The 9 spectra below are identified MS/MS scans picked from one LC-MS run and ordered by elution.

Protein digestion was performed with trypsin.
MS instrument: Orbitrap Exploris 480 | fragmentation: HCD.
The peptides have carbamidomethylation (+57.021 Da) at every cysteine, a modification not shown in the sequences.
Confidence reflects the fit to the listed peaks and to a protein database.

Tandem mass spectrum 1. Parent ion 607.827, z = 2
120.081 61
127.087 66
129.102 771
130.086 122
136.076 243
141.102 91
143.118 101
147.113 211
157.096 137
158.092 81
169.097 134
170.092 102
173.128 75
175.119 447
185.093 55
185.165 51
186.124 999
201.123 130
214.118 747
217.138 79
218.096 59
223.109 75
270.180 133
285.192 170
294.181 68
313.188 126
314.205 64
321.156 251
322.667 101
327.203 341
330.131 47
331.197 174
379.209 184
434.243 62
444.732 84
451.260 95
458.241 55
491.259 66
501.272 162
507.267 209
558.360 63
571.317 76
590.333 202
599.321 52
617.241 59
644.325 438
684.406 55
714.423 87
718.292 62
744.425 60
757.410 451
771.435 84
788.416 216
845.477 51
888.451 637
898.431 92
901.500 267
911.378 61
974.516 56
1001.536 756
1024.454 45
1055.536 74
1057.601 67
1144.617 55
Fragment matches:
ion	m/z
a2	186.12
y8	1001.54
b2	214.12
y7	888.45
y6	757.41
y1	175.12
y5	644.33
b3	327.20
y4	507.27
y3	379.21
y8^2	501.27
y5^2	322.67
y7^2	444.73
y1-17	158.09
Imm-F	120.08
b4	458.24
Proposed sequence: NVLMLHQGFR
Estimated confidence: very strong
Chemical formula: C54H87N17O13S
Order not fixed by the main ion series: N1-V2, G8-F9

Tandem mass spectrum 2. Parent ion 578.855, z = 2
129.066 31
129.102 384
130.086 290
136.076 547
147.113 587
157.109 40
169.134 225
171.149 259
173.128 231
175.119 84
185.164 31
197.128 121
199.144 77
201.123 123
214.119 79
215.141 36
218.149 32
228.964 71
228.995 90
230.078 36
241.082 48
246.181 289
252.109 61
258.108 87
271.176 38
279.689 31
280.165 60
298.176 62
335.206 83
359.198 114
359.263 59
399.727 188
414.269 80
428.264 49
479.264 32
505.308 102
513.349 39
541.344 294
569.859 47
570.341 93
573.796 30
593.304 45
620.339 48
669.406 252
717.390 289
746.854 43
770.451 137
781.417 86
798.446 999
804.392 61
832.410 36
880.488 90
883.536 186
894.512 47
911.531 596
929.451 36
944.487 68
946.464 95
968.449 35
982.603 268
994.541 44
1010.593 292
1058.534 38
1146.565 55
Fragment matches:
ion	m/z
b7	798.45
b8	911.53
y1	147.11
y1-18	129.10
b5	541.34
b9	1010.59
y1-17	130.09
y2	246.18
y9-18	982.60
b6	669.41
b7^2	399.73
a8	883.54
a7	770.45
precursor-17^2	570.34
internal QE	258.11
b7-17	781.42
b6^2	335.21
y3	359.26
b4	428.26
precursor-18^2	569.86
b8-17	894.51
a5	513.35
b5^2	271.18
Proposed sequence: RTLGIQELVK
Estimated confidence: very strong
Chemical formula: C51H93N15O15
Order not fixed by the main ion series: R1-G4

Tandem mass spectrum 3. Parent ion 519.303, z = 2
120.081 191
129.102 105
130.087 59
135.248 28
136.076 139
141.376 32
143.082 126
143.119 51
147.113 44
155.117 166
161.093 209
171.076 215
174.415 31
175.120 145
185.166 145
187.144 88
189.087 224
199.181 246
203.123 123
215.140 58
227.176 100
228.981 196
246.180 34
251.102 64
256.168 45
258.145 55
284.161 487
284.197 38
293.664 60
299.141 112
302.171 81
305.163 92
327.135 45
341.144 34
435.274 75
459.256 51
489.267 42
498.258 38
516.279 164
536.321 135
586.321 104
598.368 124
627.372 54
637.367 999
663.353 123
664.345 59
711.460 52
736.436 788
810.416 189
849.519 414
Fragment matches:
ion	m/z
y5	637.37
y6	736.44
b3-18	284.16
y7	849.52
b2	189.09
b2-18	171.08
a2	161.09
Imm-F	120.08
y1	175.12
y4	536.32
y2-17	305.16
internal TL-28	187.14
b3	302.17
y3	435.27
internal TL	215.14
Proposed sequence: STLVTTIFR
Estimated confidence: very strong
Chemical formula: C47H80N12O14
Order not fixed by the main ion series: S1-T2, I7-F8

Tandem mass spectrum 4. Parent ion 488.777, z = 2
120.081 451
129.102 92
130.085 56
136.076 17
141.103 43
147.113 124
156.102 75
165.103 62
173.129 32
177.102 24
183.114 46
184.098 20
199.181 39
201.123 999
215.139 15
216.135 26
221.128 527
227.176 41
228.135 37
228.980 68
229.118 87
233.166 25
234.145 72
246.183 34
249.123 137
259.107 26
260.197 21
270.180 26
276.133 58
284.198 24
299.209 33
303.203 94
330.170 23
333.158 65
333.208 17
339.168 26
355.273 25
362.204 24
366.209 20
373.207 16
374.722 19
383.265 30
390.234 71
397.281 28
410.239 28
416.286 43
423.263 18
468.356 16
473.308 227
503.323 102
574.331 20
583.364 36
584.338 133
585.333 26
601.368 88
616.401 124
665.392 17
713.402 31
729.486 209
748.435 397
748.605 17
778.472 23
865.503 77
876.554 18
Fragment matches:
ion	m/z
a2	201.12
Imm-F	120.08
y7	748.44
y5	473.31
y6-17	584.34
y1	147.11
y3	303.20
y1-18	129.10
y6	601.37
b2	229.12
internal FQG	333.16
internal FQ	276.13
y1-17	130.09
y4	416.29
internal GLG	228.14
y2	246.18
internal LGV	270.18
y7-17^2	366.21
y7^2	374.72
Proposed sequence: DIFQGLGVK
Estimated confidence: very strong
Chemical formula: C45H73N11O13
Order not fixed by the main ion series: D1-I2
Further peaks fit a co-eluting peptide: TFLLLGVSK (2+), giving y2 234.15, b2 249.12, y4 390.23, y6 616.40, y7 729.49, y8 876.55

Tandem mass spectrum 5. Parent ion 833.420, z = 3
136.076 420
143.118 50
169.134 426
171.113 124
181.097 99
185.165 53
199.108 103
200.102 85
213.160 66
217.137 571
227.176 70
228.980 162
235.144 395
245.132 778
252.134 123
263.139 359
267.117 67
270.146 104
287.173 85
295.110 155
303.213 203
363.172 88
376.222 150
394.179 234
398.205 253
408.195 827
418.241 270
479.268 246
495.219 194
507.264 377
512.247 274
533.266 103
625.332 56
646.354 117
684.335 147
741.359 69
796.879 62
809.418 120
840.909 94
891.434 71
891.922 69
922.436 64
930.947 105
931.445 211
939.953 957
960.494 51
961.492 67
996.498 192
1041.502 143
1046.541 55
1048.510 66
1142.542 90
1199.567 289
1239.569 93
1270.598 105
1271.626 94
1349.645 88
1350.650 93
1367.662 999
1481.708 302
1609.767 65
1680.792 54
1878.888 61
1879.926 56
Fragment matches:
ion	m/z
y12	1367.66
y17^2	939.95
b3	408.20
b2	245.13
a2	217.14
Imm-Y	136.08
internal YV-28	235.14
b4	507.26
internal YV	263.14
y13	1481.71
y10	1199.57
y8-18^2	512.25
y3	418.24
internal PTAQ	398.21
a4	479.27
internal MYV	394.18
y17-17^2	931.45
y2	303.21
y18^2	996.50
internal MY	295.11
internal YVI	376.22
y12^2	684.34
y8	1041.50
internal PT-28	171.11
internal PTA-18	252.13
y6	809.42
y5	646.35
y11	1270.60
y17-18^2	930.95
internal PTA	270.15
y4	533.27
internal PT	199.11
internal PT-18	181.10
y15^2	840.91
y12-17	1350.65
y9	1142.54
y12-18	1349.65
internal AQ	200.10
y16^2	891.43
y13^2	741.36
internal MY-28	267.12
internal VI	213.16
y14	1609.77
y7-18	922.44
y14-17^2	796.88
y17	1878.89
y15	1680.79
internal VI-28	185.17
Proposed sequence: LMYVIPTAQNPAGTTMYLDDRK
Estimated confidence: very strong
Chemical formula: C110H176N28O34S2
Order not fixed by the main ion series: L1-M2, T15-M16, R21-K22

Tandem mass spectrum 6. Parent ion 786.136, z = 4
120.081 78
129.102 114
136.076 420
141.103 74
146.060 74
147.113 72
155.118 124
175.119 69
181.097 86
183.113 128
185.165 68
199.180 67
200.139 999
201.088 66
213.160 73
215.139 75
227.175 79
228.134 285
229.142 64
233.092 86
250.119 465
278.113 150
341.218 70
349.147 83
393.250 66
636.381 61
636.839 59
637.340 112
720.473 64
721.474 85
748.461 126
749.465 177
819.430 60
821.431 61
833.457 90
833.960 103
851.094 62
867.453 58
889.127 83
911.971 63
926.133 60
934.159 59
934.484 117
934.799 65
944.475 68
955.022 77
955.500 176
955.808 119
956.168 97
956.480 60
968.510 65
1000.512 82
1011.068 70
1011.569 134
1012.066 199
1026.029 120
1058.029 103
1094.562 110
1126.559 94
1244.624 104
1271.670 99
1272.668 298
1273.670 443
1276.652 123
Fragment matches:
ion	m/z
a2	250.12
Imm-Y	136.08
b2	278.11
y17-64^2	1026.03
y18-64^2	1094.56
y17^2	1058.03
y18^2	1126.56
b3	349.15
y16^2	1000.51
y1	175.12
y16-64^2	968.51
y21^3	851.09
Proposed sequence: NYAEIGELHDILLLSRPDYTVYDEM(ox)R
Estimated confidence: strong
Chemical formula: C139H213N35O46S
Order not fixed by the main ion series: N1-Y2, E4-I5, G6-L8, I11-M25

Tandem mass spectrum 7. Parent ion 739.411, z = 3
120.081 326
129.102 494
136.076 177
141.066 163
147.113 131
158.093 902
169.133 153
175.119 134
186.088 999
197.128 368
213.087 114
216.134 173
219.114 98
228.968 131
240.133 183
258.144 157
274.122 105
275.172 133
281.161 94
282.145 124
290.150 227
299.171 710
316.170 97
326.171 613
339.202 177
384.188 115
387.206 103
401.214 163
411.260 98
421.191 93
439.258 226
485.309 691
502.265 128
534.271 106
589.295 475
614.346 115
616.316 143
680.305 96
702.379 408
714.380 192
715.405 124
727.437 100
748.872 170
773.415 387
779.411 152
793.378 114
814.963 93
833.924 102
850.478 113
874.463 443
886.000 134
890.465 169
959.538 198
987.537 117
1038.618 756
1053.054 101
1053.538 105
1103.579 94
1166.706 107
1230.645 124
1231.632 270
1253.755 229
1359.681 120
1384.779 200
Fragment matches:
ion	m/z
b2	186.09
a2	158.09
y9	1038.62
b3	299.17
y4	485.31
y1-18	129.10
Imm-F	120.08
y11	1253.76
internal FAA	290.15
y12	1384.78
y17^2	959.54
internal PLQ	339.20
internal SK	216.13
y2-17	258.14
y16^2	886.00
y2	275.17
y1	147.11
b3-17	282.15
b13-17	1359.68
y5	614.35
y15^2	850.48
y10	1166.71
internal AAM	274.12
internal AAML	387.21
y6	727.44
internal FA	219.11
internal AML	316.17
b3-18	281.16
internal FAAM	421.19
y14^2	814.96
Proposed sequence: NAIFAAMLMSKPTLLEPLQK
Estimated confidence: very strong
Chemical formula: C101H170N24O27S2
Order not fixed by the main ion series: N1-A2, M7-L8, P12-L14, P17-L18

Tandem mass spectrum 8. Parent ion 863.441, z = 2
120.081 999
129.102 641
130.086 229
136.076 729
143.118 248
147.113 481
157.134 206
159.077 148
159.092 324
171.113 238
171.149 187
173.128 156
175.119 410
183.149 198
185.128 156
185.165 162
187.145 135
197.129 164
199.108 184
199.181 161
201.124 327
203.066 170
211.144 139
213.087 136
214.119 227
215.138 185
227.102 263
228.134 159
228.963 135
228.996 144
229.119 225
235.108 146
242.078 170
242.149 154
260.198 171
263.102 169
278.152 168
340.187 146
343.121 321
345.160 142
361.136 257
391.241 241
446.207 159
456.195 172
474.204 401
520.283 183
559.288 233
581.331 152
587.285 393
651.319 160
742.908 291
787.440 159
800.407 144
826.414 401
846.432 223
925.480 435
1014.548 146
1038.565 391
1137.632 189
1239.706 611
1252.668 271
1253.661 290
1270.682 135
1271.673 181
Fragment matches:
ion	m/z
Imm-Y	136.08
y1-18	129.10
y1	147.11
y8	925.48
y7	826.41
y9	1038.57
b4-18	343.12
y11	1252.67
b4	361.14
y1-17	130.09
y10	1137.63
y2	260.20
b3-18	242.08
b2	203.07
y5	581.33
internal VNM	345.16
Proposed sequence: DSGTLDVIVNMSYALK
Estimated confidence: very strong
Chemical formula: C75H124N18O26S
Order not fixed by the main ion series: D1-S2, G3-T4, N10-M11, S12-A14

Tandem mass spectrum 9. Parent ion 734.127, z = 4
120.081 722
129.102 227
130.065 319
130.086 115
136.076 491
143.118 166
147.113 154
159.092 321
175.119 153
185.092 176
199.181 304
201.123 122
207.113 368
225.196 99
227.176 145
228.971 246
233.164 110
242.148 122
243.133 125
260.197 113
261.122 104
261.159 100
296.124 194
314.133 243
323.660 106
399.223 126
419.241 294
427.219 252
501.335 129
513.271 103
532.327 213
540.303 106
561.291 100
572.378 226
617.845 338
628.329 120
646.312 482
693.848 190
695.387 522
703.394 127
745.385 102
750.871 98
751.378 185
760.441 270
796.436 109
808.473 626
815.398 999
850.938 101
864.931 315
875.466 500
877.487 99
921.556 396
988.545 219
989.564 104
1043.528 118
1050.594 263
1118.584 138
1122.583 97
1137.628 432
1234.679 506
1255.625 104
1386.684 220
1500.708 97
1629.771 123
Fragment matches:
ion	m/z
Imm-F	120.08
b12	1234.68
Imm-Y	136.08
y5	646.31
b12^2	617.85
Imm-W	159.09
b7	751.38
y1	175.12
y9	1118.58
b2	242.15
y5^2	323.66
y6	745.39
b11^2	561.29
Proposed sequence: LQHGFPALGEALEAFSFPYLVPGWMR
Estimated confidence: strong
Chemical formula: C141H201N33O34S
Order not fixed by the main ion series: L1-Q2, H3-A7, L8-A11, E13-F17, P18-L20, P22-M25